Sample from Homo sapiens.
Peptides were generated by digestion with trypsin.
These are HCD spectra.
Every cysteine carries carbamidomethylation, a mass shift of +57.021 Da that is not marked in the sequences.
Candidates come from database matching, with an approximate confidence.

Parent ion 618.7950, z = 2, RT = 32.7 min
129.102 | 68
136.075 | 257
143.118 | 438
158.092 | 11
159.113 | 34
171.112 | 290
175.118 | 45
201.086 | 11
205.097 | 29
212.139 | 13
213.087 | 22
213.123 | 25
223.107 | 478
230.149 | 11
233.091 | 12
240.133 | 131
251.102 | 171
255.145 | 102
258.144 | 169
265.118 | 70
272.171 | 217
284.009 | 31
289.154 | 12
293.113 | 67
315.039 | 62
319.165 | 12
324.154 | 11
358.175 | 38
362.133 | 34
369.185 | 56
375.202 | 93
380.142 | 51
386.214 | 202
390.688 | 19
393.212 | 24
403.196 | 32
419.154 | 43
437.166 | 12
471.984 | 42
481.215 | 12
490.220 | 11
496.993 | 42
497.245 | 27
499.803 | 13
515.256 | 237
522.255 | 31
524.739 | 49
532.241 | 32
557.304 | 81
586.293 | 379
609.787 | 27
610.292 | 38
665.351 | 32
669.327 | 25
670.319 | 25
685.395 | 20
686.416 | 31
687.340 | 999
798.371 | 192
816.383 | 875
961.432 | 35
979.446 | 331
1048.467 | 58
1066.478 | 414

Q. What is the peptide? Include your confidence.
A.
#1 GLSYETAENPR (prob. 0.99)

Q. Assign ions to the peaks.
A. 175.118 y1; 272.171 y2; 386.214 y3; 515.256 y4; 586.293 y5; 687.340 y6; 816.383 y7; 979.446 y8; 1066.478 y9; 171.112 b2; 258.144 b3; 158.092 y1-NH3; 255.145 y2-NH3; 369.185 y3-NH3; 497.245 y4-H2O; 669.327 y6-H2O; 670.319 y6-NH3; 798.371 y7-H2O; 961.432 y8-H2O; 1048.467 y9-H2O; 524.739 y9-H2O 2+; 240.133 b3-H2O; 403.196 b4-H2O; 532.241 b5-H2O; 143.118 a2; 230.149 a3; 609.787 prec-H2O 2+; 201.086 internal-AE; 223.107 internal-SY-CO; 233.091 internal-SY-H2O; 251.102 internal-SY; 265.118 internal-YE-CO; 293.113 internal-YE; 362.133 internal-SYE-H2O; 380.142 internal-SYE; 136.075 immonium Y; 610.292 prec-H2O 2+ iso1

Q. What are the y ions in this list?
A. y1, y2, y3, y4, y5, y6, y7, y8 and y9.

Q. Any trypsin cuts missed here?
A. Zero.